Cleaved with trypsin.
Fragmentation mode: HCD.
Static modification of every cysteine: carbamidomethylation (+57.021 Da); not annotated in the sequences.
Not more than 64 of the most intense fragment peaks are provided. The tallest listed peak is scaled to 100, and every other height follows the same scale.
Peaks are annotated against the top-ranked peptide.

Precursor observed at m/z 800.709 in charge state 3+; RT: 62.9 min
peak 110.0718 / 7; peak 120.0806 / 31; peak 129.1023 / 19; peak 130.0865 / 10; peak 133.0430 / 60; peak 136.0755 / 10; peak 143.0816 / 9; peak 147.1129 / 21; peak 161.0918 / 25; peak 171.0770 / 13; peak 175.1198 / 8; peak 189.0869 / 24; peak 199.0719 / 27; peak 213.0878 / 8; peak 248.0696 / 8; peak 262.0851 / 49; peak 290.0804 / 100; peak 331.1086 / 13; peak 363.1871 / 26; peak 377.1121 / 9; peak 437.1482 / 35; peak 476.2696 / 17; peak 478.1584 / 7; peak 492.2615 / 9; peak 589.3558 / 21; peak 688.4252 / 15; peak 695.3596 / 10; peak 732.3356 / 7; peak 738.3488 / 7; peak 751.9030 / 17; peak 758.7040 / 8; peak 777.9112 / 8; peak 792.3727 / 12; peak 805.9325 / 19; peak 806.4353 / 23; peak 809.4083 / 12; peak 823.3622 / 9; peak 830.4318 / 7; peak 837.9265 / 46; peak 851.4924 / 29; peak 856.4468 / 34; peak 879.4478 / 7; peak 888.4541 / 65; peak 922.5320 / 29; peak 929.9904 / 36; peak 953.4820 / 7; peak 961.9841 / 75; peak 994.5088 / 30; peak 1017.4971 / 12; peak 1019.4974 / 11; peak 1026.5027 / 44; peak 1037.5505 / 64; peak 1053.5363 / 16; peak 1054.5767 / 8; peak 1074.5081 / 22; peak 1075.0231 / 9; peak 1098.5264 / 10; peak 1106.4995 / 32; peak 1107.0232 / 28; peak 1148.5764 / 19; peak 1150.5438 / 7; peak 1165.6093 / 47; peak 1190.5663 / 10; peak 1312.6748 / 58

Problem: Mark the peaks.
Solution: imm. F = 120.0806, imm. C(cam) = 133.0430, a2 = 161.0918, b2-H2O = 171.0770, y1 = 175.1198, b2 = 189.0869, b3-H2O = 331.1086, int(SCE) = 377.1121, b4 = 478.1584, y4 = 492.2615, y12++ = 695.3596, y13++ = 751.9030, y15-CH4SO++ = 805.9325, y15-CH4SO++ 13C = 806.4353, y14++ = 809.4083, y7 = 823.3622, y15++ = 837.9265, y16-CH4SO++ = 856.4468, y16-H2O++ = 879.4478, y16++ = 888.4541, y17-CH4SO++ = 929.9904, y17-NH3++ = 953.4820, y17++ = 961.9841, y18-CH4SO++ = 994.5088, y18-H2O++ = 1017.4971, y9 = 1019.4974, y18++ = 1026.5027, b10-H2O = 1106.4995

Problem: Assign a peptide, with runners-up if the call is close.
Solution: TSCEFTGDILRTPVSEDM(ox)LGR [0.99]
Likely interfering peptide: CEFQDAYVLLSEK (2+), giving y1 = 147.1129, b2 = 290.0804, y3 = 363.1871, b3 = 437.1482, y4 = 476.2696, y5 = 589.3558, y6 = 688.4252, y7 = 851.4924, y9 = 1037.5505, y10 = 1165.6093, y11 = 1312.6748